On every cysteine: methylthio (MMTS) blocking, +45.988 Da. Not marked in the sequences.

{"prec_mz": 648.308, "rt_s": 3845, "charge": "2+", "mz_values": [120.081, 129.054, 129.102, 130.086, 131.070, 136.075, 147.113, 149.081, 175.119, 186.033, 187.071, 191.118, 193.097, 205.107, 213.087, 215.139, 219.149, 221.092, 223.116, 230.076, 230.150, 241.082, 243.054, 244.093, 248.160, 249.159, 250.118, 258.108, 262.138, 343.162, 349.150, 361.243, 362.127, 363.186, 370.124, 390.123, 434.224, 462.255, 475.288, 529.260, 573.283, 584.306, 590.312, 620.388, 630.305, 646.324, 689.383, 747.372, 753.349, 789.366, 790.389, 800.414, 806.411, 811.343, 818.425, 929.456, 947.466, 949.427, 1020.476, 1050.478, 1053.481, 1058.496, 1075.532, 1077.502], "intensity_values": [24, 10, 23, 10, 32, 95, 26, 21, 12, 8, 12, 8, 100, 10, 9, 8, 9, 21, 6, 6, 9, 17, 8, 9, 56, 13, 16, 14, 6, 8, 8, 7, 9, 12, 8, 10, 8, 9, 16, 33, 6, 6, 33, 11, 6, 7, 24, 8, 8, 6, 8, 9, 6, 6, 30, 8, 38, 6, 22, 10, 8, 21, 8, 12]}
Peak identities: 147.11 is y1 +K, 248.16 is y2 +T, 361.24 is y3 +L, 475.29 is y4 +N, 590.31 is y5 +D, 689.38 is y6 +V, 818.43 is y7 +E, 947.47 is y8 +E, 1075.53 is y9 +Q, 221.09 is b2 +GY, 349.15 is b3 +Q, 129.10 is y1-H2O, 130.09 is y1-NH3, 230.15 is y2-H2O, 573.28 is y5-NH3, 800.41 is y7-H2O, 929.46 is y8-H2O, 1058.50 is y9-NH3, 529.26 is y9-H2O++, 193.10 is a2, 215.14 is internal-LT, 230.08 is internal-DN, 258.11 is internal-QE, 343.16 is internal-DNL, 136.08 is Y immonium
Top hit: GYQEEVDNLTK
How sure: 99%
Molecular formula: C55H86N14O22
Monoisotopic mass: 1294.6041 Da
Explained intensity: 60%
From protein: Protein CASP (AXG93_2278s1520, A0A176WI88)
Taxon: Marchantia polymorpha
Neutral mass: 1294.601 Da
Residues the ladder does not order: G1-Y2

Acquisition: The biological material was derived from Marchantia polymorpha. The peptides result from digestion with trypsin. Fragmentation was carried out by HCD, with Orbitrap Exploris 480 as the instrument.